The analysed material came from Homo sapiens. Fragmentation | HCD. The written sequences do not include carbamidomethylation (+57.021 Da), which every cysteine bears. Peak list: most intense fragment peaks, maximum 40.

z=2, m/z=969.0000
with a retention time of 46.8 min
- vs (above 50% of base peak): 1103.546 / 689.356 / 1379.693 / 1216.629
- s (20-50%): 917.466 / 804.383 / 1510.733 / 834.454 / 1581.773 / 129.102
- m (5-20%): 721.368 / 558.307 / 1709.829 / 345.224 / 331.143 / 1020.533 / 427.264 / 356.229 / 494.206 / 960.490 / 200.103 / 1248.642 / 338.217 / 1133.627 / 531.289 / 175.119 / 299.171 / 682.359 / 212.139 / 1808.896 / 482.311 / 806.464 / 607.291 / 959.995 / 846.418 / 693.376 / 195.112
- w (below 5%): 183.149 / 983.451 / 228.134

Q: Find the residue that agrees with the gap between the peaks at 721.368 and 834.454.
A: The match is leucine or isoleucine (L/I): gap 113.086, residue mass 113.084.

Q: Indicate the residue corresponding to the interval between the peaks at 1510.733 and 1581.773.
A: Observed difference: 71.040. Matching residue: alanine (A). Residue mass: 71.037.

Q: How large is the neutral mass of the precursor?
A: It is 1935.985 Da, since (m/z − 1.00728) × 2 gives that value.

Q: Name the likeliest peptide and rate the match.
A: KVQAMYIWIDGTGEGLR
Posterior probability: 99%

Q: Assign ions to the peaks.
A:
* 175.119 = y(1) +R
* 345.224 = y(3) +GL
* 531.289 = y(5) +GE
* 689.356 = y(7) +GT
* 804.383 = y(8) +D
* 917.466 = y(9) +I
* 1103.546 = y(10) +W
* 1216.629 = y(11) +I
* 1379.693 = y(12) +Y
* 1510.733 = y(13) +M
* 1581.773 = y(14) +A
* 1709.829 = y(15) +Q
* 1808.896 = y(16) +V
* 356.229 = b(3) +KVQ
* 427.264 = b(4) +A
* 558.307 = b(5) +M
* 721.368 = b(6) +Y
* 834.454 = b(7) +I
* 1020.533 = b(8) +W
* 1248.642 = b(10) +ID
* 846.418 = y(15)-H2O(2+)
* 338.217 = b(3)-H2O
* 693.376 = a(6)
* 959.995 = precursor-H2O(2+)
* 960.490 = precursor-NH3(2+)
* 200.103 = int. QA
* 228.134 = int. VQ
* 299.171 = int. VQA
* 331.143 = int. QAM
* 494.206 = int. QAMY